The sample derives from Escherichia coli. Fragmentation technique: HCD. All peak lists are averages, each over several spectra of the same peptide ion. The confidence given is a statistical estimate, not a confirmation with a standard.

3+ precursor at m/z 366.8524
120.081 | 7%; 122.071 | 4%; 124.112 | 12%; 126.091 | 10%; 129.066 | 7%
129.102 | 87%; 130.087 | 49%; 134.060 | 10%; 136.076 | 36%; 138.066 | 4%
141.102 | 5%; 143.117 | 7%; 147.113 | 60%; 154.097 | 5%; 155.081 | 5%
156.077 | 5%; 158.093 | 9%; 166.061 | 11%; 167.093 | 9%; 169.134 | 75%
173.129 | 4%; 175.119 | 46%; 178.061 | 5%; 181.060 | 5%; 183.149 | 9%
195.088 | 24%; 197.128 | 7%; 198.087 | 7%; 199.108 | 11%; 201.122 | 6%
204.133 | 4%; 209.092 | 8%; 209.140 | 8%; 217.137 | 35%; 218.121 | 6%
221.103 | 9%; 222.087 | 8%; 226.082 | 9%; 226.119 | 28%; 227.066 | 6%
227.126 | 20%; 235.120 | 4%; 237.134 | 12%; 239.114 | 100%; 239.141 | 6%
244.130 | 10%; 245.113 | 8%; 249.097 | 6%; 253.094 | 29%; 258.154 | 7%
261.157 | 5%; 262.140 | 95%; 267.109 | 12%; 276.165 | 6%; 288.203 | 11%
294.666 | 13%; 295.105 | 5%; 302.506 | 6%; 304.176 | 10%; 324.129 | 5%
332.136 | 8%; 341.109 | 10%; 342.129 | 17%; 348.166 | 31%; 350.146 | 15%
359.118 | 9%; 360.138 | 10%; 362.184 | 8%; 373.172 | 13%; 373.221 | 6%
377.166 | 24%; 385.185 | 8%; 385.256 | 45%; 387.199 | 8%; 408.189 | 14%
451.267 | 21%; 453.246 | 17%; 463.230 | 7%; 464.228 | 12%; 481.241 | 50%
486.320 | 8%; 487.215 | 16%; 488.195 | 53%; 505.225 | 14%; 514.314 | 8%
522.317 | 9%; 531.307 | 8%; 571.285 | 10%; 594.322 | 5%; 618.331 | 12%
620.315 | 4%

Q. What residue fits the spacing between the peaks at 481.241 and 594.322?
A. The match is leucine or isoleucine (L/I): gap 113.081, residue mass 113.084.

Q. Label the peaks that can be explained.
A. y1 147.11; y2 262.14; y3 377.17; y4 505.23; b2 239.11; b4 481.24; b5 594.32; y1-H2O 129.10; y1-NH3 130.09; y2-H2O 244.13; y2-NH3 245.11; y3-NH3 360.14; y4-H2O 487.22; y4-NH3 488.20; b2-H2O 221.10; b3-H2O 350.15; b4-H2O 463.23; a4 453.25; internal QDD 359.12

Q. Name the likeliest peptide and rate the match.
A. THEILQDDK, near certain, 99%

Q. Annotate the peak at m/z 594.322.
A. The m/z 594.322 peak is b5, meaning the first 5 residues (THEIL), charge 1+.

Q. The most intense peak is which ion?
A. m/z 239.114 = b2; the first 2 residues (TH), charge 1+.

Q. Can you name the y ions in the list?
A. y1, y2, y3 and y4.

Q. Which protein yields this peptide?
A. Dimethyl sulfoxide reductase DmsA (dmsA, P18775), residues 496 to 504.